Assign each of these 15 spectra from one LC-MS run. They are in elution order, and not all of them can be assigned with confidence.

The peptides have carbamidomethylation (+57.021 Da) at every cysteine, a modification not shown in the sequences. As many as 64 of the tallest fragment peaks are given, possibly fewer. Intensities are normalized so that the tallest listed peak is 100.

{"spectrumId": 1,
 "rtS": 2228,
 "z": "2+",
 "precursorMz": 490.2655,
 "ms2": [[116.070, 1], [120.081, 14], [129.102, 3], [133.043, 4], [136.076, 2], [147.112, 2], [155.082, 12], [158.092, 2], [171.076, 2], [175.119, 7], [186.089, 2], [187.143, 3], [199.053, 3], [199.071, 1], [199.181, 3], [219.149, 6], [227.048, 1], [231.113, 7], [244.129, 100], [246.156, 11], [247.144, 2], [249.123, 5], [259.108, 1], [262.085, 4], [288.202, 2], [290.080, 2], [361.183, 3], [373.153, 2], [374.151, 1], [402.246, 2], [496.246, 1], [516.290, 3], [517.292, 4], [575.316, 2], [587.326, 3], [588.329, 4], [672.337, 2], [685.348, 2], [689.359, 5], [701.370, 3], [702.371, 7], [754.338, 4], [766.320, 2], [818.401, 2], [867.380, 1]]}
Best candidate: no peptide assigned
Precursor neutral mass: 978.516 Da

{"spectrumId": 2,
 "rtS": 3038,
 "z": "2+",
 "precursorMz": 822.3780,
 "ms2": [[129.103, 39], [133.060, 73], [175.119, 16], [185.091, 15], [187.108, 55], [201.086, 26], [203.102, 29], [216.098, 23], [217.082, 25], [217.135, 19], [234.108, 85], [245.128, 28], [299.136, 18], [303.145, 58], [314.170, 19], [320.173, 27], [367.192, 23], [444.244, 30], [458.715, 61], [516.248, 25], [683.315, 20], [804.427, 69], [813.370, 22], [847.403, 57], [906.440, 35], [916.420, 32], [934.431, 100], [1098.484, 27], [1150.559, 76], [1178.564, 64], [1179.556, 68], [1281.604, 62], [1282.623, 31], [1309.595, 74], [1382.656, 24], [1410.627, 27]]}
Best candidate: no peptide assigned
Precursor neutral mass: 1642.741 Da

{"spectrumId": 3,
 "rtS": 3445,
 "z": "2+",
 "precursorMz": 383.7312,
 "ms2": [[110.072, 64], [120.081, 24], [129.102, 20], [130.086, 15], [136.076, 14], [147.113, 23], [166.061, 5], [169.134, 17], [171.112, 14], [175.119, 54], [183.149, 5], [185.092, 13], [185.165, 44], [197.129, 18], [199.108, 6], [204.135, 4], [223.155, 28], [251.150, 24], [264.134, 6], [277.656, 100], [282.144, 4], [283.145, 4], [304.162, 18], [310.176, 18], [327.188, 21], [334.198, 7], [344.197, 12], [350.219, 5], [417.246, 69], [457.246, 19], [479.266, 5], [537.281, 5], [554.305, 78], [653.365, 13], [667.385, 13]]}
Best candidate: LVHGNVK [40%]; or IVHGNVK [40%]; or none of these [20%]
Precursor neutral mass: 765.448 Da
What each peak is, assuming the first:
ion	m/z
y(5)^2	277.656
y(5)	554.305
y(4)	417.246
immonium H	110.072
a(2)	185.165
y(1)	147.113
y(6)^2	327.188
y(1)-H2O	129.102
y(1)-NH3	130.086
y(5)-NH3	537.281
b(3)	350.219

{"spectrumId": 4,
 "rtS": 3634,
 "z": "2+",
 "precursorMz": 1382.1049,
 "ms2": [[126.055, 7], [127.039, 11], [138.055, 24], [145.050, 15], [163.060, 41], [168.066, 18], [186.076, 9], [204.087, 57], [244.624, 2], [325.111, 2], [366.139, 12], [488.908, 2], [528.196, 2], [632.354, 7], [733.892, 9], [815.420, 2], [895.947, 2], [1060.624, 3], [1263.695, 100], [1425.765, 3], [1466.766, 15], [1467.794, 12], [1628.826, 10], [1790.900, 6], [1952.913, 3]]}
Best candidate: no reliable match
Precursor neutral mass: 2762.195 Da

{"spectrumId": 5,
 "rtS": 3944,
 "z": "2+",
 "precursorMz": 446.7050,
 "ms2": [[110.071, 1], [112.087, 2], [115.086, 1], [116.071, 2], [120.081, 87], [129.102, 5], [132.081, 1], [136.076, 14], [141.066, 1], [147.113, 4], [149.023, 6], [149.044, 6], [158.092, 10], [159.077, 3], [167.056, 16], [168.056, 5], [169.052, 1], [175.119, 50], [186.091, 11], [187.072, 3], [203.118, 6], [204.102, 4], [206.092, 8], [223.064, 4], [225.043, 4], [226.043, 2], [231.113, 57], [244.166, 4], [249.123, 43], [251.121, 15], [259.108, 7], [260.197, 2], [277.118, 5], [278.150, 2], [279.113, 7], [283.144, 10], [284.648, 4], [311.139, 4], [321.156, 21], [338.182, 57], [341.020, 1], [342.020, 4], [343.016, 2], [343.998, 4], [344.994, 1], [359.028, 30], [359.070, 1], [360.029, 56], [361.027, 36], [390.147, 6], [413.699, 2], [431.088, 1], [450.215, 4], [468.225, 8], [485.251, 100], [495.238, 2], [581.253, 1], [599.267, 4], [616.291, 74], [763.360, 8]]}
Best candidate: no reliable match
Precursor neutral mass: 891.395 Da

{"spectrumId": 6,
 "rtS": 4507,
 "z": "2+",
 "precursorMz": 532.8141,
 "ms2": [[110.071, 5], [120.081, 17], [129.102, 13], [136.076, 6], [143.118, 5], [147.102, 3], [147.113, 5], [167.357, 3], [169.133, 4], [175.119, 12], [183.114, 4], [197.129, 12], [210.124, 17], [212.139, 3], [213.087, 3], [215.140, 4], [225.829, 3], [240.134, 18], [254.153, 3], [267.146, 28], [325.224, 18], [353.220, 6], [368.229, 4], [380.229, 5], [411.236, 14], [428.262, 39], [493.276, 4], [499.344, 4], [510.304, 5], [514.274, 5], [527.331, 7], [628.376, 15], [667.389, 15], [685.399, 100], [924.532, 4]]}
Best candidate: TLRGLSYVR [55%]; or none of these [45%]
Precursor neutral mass: 1063.614 Da
What each peak is:
ion	m/z
b(4)	428.262
b(6)	628.376
b(4)-NH3	411.236
y(1)	175.119
b(2)-H2O	197.129
immonium Y	136.076
b(2)	215.140

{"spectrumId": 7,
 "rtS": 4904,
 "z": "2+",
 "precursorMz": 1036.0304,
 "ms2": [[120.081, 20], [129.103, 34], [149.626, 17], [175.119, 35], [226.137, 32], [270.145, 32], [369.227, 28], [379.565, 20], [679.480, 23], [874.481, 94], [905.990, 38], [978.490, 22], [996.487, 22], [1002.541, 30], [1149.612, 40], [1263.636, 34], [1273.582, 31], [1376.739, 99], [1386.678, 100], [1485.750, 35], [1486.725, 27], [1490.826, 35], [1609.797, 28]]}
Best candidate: LSSLGQVINYEAYTYPPR [90%]
Cleavages seen: 6 of 17
Protein's organism: Solanum lycopersicum
Precursor neutral mass: 2070.046 Da
What each peak is:
ion	m/z
y(11)	1386.678
y(12)	1485.750
y(1)	175.119
b(3)-H2O	270.145
y(10)	1273.582
y(3)	369.227
y(8)	996.487

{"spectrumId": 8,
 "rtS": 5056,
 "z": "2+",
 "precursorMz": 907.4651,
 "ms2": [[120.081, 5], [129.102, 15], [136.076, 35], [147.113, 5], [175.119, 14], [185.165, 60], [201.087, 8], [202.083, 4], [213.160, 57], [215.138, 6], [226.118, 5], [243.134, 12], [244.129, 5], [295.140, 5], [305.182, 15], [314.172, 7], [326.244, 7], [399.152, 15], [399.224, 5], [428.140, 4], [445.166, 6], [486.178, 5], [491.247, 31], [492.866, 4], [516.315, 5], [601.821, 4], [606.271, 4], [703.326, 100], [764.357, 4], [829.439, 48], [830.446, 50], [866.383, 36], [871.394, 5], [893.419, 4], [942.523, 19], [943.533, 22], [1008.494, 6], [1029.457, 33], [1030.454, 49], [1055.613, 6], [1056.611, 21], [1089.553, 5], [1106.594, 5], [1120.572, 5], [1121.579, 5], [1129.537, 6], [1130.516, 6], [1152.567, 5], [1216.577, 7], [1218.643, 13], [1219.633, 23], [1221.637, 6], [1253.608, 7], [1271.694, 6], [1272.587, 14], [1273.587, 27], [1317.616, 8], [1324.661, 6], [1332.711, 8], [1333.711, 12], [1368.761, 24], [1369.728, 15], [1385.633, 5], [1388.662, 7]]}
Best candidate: unassigned
Precursor neutral mass: 1812.916 Da
A peptide near this m/z would explain some peaks: IVLEGVDKYSNLIGSVYYPDGESAK/3 at m/z 906.13, with y(1) 147.113, b(2) 213.160, y(3) 305.182, b(3) 326.244, y(5) 491.247, y(6) 606.271, y(7) 703.326, y(8) 866.383, y(9) 1029.457, b(11) 1218.643

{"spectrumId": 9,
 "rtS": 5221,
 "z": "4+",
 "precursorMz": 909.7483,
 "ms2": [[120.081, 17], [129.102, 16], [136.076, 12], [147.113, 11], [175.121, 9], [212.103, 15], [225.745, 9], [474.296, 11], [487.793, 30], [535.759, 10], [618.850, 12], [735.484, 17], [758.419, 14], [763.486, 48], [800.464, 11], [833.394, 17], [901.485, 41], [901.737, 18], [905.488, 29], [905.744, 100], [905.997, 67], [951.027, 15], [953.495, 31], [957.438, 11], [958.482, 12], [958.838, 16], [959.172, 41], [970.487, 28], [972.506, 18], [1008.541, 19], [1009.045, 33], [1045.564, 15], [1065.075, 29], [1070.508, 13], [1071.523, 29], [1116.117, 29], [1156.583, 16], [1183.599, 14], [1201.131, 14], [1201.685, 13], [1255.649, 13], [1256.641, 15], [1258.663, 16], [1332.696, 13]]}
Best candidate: no reliable match
Precursor neutral mass: 3634.964 Da

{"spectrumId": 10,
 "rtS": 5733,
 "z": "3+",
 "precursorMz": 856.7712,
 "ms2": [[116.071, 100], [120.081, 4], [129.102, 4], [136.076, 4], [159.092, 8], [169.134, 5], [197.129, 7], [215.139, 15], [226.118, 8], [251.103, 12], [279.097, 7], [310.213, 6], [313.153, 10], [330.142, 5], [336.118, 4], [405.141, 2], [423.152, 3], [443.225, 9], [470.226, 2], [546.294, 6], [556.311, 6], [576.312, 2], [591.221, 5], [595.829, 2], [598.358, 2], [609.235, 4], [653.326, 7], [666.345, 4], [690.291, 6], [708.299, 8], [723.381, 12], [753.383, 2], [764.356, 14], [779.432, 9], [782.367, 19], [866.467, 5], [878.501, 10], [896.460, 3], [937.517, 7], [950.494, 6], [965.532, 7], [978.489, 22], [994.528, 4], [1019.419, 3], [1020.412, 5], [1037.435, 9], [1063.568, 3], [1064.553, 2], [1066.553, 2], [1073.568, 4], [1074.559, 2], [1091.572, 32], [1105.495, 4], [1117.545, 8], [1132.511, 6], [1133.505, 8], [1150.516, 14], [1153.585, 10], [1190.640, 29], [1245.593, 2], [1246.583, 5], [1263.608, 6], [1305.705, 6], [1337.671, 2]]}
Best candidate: unknown
Precursor neutral mass: 2567.292 Da

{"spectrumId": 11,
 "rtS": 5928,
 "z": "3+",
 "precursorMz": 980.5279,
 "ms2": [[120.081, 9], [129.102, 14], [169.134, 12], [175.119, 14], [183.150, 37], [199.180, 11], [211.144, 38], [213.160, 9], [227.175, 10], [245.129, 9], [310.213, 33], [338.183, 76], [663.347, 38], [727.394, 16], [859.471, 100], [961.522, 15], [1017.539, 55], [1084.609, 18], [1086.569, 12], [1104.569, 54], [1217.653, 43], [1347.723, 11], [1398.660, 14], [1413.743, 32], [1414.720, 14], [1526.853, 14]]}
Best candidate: unassigned
Precursor neutral mass: 2938.562 Da

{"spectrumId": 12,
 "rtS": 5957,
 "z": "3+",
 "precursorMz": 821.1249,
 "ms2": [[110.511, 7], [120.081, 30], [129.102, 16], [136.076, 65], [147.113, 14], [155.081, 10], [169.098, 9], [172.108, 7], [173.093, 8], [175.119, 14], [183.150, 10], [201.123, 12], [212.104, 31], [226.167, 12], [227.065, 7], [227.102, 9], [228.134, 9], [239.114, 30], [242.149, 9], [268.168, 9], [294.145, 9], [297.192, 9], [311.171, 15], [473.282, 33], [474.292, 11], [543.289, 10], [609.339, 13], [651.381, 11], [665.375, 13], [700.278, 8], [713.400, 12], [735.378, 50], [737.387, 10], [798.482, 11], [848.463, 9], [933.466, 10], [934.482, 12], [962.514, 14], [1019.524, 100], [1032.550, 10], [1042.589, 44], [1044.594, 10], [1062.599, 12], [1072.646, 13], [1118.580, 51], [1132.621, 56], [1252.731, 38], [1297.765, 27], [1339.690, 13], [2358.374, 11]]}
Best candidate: no confident match
Precursor neutral mass: 2460.353 Da

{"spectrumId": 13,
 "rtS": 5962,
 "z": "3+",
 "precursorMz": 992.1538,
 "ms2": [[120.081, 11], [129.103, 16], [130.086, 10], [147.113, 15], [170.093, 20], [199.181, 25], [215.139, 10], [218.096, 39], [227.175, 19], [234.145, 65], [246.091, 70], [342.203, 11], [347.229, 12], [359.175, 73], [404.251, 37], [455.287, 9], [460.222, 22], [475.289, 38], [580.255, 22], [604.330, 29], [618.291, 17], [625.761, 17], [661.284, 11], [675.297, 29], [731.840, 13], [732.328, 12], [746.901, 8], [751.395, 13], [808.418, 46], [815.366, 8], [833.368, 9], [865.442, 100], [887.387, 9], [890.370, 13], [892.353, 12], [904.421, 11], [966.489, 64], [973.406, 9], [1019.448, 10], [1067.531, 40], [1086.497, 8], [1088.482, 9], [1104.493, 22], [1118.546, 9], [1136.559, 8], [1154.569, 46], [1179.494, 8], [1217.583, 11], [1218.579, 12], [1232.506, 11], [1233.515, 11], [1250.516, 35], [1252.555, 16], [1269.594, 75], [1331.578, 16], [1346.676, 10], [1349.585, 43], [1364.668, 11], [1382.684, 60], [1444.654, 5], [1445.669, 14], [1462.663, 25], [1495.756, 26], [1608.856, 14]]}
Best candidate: no peptide assigned
Precursor neutral mass: 2973.440 Da

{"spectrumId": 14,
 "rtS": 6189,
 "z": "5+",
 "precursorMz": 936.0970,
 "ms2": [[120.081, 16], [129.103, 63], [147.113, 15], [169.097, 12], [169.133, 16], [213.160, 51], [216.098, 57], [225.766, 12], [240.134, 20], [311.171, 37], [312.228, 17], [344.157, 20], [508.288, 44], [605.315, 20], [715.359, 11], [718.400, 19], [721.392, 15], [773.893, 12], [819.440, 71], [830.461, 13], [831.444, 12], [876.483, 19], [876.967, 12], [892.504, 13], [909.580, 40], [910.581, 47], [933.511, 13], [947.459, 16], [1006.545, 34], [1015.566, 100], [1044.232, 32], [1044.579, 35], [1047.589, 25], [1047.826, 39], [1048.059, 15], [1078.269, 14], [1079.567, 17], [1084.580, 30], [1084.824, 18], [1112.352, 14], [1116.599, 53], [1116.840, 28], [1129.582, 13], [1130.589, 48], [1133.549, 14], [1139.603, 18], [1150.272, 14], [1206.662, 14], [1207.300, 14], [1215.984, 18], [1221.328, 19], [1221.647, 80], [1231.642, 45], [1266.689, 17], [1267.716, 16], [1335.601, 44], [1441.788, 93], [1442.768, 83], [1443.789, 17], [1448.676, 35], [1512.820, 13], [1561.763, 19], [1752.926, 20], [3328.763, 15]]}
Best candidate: not identified
Precursor neutral mass: 4675.449 Da

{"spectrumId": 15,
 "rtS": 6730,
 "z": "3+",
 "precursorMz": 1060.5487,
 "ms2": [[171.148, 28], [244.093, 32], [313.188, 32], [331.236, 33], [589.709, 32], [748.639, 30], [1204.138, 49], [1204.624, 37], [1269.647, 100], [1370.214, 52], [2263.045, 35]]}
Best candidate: VVNESLMTLNLGFNEIRDEGAFSIAQALK [60%]; or none of these [40%]
Precursor neutral mass: 3178.624 Da
What each peak is:
ion	m/z
y(23)^2	1269.647
y(22)^2	1204.138
y(3)	331.236
b(3)	313.188
int. NE	244.093
a(2)	171.148

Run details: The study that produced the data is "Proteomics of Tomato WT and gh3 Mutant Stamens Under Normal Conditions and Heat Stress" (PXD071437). The sample was sourced from Solanum lycopersicum. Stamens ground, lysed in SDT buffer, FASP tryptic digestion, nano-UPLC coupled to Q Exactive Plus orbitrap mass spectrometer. Conditions of this sample: strain: Micro-Tom; material: stamens from 10 mm floral buds. Enzyme used for proteolysis: trypsin.